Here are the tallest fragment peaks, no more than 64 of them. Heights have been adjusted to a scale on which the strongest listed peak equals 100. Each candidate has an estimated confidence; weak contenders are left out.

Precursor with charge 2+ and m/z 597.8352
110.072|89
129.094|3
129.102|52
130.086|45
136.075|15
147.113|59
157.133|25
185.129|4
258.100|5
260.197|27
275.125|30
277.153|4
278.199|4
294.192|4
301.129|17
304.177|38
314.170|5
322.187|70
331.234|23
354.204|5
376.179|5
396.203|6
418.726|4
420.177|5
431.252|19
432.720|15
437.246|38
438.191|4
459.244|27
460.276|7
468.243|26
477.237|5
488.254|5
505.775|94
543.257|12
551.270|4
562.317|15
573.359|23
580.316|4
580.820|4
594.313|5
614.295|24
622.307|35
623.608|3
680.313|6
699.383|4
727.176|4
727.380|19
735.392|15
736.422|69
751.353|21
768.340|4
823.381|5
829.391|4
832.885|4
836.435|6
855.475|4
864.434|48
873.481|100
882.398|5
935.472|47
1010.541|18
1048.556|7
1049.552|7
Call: AIHHYLEALK
Conf.: 99%
Other candidates: none found
Calculated monoisotopic mass: 1193.6557 Da
Intensity explained: 88%
Protein: Interferon-induced protein with tetratricopeptide repeats 5 (IFIT5, Q13325)
Location: 396-405
Measured neutral mass: 1193.656 Da
Residues the ladder does not order: none
Marked peaks:
873.481  y7
505.775  y8^2+
110.072  imm(H)
322.187  b3
736.422  y6
147.113  y1
129.102  y1-18
864.434  b7
935.472  b8
130.086  y1-17
437.246  y7^2+
304.177  b3-18
622.307  b5
275.125  int HH
459.244  b4
260.197  y2
468.243  b8^2+
157.133  a2
331.234  y3
573.359  y5
431.252  a4
1010.541  y8
301.129  int HY
735.392  b6
432.720  b7^2+
136.075  imm(Y)
562.317  y9^2+
543.257  int HYLE
460.276  y4
1049.552  b9 M+1
1048.556  b9
836.435  a7
477.237  int YLEA
594.313  a5
314.170  int LEA
855.475  y7-18
438.191  int HHY
551.270  int IHHY
294.192  a3
277.153  int YL
185.129  b2

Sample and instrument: Taxon: Homo sapiens. Fragmentation type: HCD.